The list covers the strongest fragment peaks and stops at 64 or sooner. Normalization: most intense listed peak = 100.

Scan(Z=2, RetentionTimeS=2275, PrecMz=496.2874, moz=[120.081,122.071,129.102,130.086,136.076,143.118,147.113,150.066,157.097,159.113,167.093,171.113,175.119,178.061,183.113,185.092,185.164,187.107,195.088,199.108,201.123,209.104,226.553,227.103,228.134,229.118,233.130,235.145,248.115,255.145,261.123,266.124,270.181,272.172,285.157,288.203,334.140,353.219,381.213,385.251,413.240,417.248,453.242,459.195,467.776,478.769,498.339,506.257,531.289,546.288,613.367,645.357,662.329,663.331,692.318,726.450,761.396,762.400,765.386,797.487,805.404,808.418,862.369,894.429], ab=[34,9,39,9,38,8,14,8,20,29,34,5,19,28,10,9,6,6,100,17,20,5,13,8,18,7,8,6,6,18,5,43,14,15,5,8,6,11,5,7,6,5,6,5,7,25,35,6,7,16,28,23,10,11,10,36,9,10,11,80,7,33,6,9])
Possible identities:
- GHAIDIIPR | secure
Modified residues: none; Elemental formula: C44H74N14O12; Theoretical neutral mass: 990.5611 Da; Precursor error: -0.8 ppm; Cleavages seen: 7 of 8; Source protein: Ribonuclease R (rnr, H9UB40); Species: Fervidobacterium pennivorans; Observed mass: 990.560 Da; Order not shown by the fragments: none
Assigned peaks: {"167.093": "a2", "175.119": "y1", "195.088": "b2", "248.115": "b3-H2O", "255.145": "y2-NH3", "266.124": "b3", "272.172": "y2", "413.240": "internal AIDI", "467.776": "y8++", "498.339": "y4", "613.367": "y5", "726.450": "y6", "797.487": "y7"}
Likely also present: SPYVEELR, charge 2, m/z 496.76; its peaks: b2 185.092, y2 288.203, y3 417.248, y4 546.288, y5 645.357, y6 808.418

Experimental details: Derived from Fervidobacterium pennivorans DSM 9078. Recorded for this sample: strain: DSM 9078; genome: CP003260. Protease used: trypsin. The peptides were measured on Orbitrap Exploris 480.